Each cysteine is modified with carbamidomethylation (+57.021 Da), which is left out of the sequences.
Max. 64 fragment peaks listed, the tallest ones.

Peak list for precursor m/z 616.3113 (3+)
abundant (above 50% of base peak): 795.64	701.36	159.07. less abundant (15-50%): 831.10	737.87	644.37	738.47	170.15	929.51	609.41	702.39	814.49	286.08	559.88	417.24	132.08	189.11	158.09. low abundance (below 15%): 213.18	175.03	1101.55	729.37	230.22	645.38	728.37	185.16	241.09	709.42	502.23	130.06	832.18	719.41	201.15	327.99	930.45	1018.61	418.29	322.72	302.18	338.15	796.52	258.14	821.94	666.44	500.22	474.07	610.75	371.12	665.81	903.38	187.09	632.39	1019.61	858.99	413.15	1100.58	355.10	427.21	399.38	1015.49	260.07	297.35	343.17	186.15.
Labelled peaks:
175.03 y1 +R
502.23 y5
728.37 y7 +PE
559.88 y10++ +SFR
665.81 y12++ +IV
737.87 y14++ +GS
795.64 y15++ +D
831.10 y16++ +A
258.14 b2 +WA
729.37 b7
158.09 y1-NH3
1100.58 y10-H2O
821.94 y16-H2O++
355.10 b3-H2O
230.22 a2
1101.55 b10-H2O or y10-NH3
159.07 imm(W)
Candidate peptides:
  WADGSIVSFRPEANAAR 99%
Calculated mass: 1845.9122 Da | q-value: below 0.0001

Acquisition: Organism of origin: Mycolicibacterium smegmatis. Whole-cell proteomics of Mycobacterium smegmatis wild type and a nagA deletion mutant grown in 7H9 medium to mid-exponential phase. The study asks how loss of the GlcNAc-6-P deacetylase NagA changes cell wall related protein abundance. Peptides were generated by digestion with trypsin. Instrument | Orbitrap Fusion. Low-resolution MS/MS; allow 0.5 m/z on fragment masses.